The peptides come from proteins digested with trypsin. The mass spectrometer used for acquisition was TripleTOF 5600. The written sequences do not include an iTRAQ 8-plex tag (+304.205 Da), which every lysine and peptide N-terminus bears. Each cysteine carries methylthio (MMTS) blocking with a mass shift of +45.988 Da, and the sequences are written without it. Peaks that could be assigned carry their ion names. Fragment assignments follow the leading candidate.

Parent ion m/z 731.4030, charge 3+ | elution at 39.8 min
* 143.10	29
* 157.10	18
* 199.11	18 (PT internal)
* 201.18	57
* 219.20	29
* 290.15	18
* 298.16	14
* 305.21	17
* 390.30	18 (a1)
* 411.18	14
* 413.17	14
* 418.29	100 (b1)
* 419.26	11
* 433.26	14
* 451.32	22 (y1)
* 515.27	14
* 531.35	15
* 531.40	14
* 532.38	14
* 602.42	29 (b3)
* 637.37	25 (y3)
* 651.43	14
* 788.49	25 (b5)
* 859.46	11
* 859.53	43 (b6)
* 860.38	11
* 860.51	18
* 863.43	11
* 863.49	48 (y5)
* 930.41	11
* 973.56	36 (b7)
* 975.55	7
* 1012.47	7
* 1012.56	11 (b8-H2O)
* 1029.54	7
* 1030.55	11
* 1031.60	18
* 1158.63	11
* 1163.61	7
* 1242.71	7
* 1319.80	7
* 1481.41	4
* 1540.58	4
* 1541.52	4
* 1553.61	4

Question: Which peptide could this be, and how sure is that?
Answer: IIAEGANGPTTPEADK
Est. probability: 99%
Also possible: none